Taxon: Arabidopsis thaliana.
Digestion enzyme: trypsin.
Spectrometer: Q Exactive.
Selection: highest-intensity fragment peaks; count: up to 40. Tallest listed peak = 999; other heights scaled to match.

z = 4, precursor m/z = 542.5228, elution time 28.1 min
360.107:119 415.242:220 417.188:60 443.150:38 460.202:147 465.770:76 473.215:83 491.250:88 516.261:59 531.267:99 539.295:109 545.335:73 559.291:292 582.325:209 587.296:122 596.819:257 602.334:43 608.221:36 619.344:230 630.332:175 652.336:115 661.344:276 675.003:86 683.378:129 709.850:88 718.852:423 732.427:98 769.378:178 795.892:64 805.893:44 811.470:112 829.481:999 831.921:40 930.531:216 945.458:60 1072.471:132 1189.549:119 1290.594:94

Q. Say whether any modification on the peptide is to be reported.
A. No, there is none to report.

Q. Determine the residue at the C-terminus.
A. K, that is, lysine.

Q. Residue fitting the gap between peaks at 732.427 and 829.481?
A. The interval measures 97.054 and matches proline (P), residue mass 97.053.

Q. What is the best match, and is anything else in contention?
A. AKMEVATDEDFTPIKQDTK, very high

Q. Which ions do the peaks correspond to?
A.
491.250: y_4
619.344: y_5
732.427: y_6
829.481: y_7
415.242: y_7^2
930.531: y_8
465.770: y_8^2
539.295: y_9^2
596.819: y_10^2
661.344: y_11^2
718.852: y_12^2
769.378: y_13^2
559.291: b_5
630.332: b_6
811.470: y_7-18
652.336: y_11-18^2
709.850: y_12-18^2
795.892: y_14-18^2
1072.471: b_10-18
602.334: a_6
360.107: DED internal
582.325: PIKQD internal
683.378: PIKQDT internal

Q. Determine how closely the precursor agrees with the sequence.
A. The deviation from the calculated m/z of 542.5201 is +4.9 ppm.

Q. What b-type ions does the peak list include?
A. b5 and b6.